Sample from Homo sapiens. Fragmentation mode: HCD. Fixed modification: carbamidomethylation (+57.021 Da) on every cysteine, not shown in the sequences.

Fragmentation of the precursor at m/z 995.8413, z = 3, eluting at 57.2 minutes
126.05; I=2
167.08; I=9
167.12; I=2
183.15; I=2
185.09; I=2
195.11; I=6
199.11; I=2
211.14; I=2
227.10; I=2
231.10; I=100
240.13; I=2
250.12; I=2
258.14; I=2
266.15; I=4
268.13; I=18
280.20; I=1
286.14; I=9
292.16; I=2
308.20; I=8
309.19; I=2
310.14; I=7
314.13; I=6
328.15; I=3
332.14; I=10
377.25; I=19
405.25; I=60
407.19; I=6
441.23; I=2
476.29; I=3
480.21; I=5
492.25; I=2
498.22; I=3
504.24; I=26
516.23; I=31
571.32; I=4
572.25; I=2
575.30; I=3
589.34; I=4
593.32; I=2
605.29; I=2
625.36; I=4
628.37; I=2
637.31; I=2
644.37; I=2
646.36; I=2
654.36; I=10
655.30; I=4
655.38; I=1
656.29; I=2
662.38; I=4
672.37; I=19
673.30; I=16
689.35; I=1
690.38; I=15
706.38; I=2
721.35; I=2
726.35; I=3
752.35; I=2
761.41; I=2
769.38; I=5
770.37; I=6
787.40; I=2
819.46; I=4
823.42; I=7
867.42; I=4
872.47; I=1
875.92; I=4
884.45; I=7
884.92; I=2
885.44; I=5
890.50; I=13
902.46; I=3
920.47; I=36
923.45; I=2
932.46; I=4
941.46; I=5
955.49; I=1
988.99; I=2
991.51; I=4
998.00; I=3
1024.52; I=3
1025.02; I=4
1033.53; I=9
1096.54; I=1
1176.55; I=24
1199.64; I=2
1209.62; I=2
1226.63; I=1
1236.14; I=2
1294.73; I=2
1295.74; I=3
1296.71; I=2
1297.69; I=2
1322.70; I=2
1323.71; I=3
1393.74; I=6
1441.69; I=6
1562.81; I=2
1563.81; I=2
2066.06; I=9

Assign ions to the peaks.
231.10: y2, 405.25: internal-PPPL, 920.47: y9, 516.23: y5, 504.24: internal-PPPPD, 1176.55: b11, 268.13: internal-PST-H2O, 332.14: y3, 167.08: internal-PS-H2O, 1033.53: b20(2+), 286.14: internal-PST, 2066.06: b20, 308.20: internal-PPL, 310.14: internal-PPD, 823.42: y8, 314.13: y3-H2O, 1441.69: b14, 195.11: internal-PP, 407.19: internal-PPPD, 941.46: b18(2+), 1025.02: b20-H2O(2+)+i, 991.51: y10, 589.34: internal-PPPLPS, 625.36: internal-PETLLA, 867.42: b8, 655.30: b6-H2O, 932.46: b18-H2O(2+), 266.15: internal-PPA, 875.92: b17-H2O(2+), 498.22: y5-H2O, 1024.52: b20-H2O(2+), 998.00: b19(2+), 902.46: y9-H2O, 328.15: internal-ETP, 593.32: internal-PPLPST, 884.92: b17(2+), 988.99: b19-H2O(2+), 492.25: internal-PPAPE, 185.09: internal-PS, 292.16: internal-PPP, 240.13: b2-NH3, 656.29: b6-NH3, 721.35: b14(2+), 211.14: internal-PL, 752.35: b7-H2O, 637.31: b12(2+), 167.12: internal-PP-CO, 227.10: internal-PE, 199.11: internal-TP, 441.23: internal-PETL, 183.15: internal-PL-CO, 1226.63: b24-H2O(2+)

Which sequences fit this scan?
* KQDAETPPPPDPPAPETLLAPPPLPSTPD | very strong, 99%

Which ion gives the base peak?
The peak at m/z 231.10 is y2: the last 2 residues (PD), charge 1+.

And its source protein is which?
Proline and serine-rich protein 2 (PROSER2, Q86WR7), residues 141 to 169.